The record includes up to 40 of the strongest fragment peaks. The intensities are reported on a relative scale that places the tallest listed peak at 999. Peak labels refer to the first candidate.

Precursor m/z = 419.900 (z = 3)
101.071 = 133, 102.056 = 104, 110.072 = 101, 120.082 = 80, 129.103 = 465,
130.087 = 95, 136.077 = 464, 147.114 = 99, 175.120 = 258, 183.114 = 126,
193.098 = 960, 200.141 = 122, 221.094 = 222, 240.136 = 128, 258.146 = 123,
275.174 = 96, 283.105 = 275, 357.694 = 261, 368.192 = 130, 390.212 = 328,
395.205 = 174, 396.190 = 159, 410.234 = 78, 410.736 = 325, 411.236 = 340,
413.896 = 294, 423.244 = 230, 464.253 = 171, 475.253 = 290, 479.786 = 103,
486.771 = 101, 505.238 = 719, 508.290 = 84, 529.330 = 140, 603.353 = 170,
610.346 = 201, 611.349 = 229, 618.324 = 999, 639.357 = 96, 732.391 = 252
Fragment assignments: 147.11 [y1]; 275.17 [y2]; 475.25 [y4]; 603.35 [y5]; 732.39 [y6]; 423.24 [y7²⁺]; 479.79 [y8²⁺]; 129.10 [y1-H2O]; 130.09 [y1-NH3]; 258.15 [y2-NH3]; 357.69 [y6-H2O²⁺]; 283.11 [b3-NH3]; 395.21 [b4-H2O]; 396.19 [b4-NH3]; 508.29 [b5-H2O]; 101.07 [a1]; 413.90 [precursor-H2O³⁺]; 102.06 [imm. E]
Proposed sequence: QGNLIEKAEQK
Reliability: near certain
Chemical formula: C53H92N16O19
Explained intensity: 35%
From protein: G5 domain protein (DEACI_0788, A0A8S0VYA3)
Protein positions: 159-169
Organism: Acididesulfobacillus acetoxydans
Order taken from the database: Q1-N3, A8-E9

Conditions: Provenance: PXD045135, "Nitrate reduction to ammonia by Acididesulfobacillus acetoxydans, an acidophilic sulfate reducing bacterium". Sample origin: Acididesulfobacillus acetoxydans. Sample details: strain: DSM 29876; material: cells; medium: anoxic basal medium with glycerol and yeast extract; time: mid-exponential phase; treatment: nitrate as electron acceptor (20 mM nitrate). Digestion of the proteins employed trypsin. Precursors were fragmented using HCD; instrument: Orbitrap Exploris 480.